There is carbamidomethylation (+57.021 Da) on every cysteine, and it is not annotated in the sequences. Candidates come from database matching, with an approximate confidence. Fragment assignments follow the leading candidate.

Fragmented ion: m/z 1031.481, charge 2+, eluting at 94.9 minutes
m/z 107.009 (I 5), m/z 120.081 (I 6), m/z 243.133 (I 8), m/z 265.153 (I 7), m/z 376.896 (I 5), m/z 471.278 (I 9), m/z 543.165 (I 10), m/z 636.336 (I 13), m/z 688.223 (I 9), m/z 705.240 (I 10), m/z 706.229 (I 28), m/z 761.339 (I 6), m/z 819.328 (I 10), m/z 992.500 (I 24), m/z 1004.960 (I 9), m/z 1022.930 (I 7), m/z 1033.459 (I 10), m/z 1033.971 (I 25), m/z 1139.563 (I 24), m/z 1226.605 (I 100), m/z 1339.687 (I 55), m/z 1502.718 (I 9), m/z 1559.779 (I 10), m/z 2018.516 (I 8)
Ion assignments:
636.336: y5
992.500: y8 +NEL
1139.563: y9 +F
1226.605: y10 +S
1339.687: y11 +I
1559.779: y13 +GY
543.165: b6-NH3
705.240: b7-H2O
706.229: b7-NH3
819.328: b8-NH3
243.133: internal EL
120.081: imm F
Putative peptide: DTDGNGYISFNELNDLFK, very likely, 90%
Mods: none; Elemental formula: C91H132N22O33; Calculated mass: 2060.9327 Da; Bond coverage: 6 of 17; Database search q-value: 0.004; Protein's organism: Homo sapiens; Measured neutral mass: 2060.947 Da; Peptide ends: one end was not made by the enzyme; Residues the ladder does not order: D1-N5, G6-Y7, N11-L13, N14-K18

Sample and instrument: Species: Homo sapiens. Sample conditions: material: tracheal aspirate; clinical group: intubated premature infant with lung injury. Cleavage enzyme: trypsin. Mass spectrometer: Q Exactive. Fragmentation method: HCD.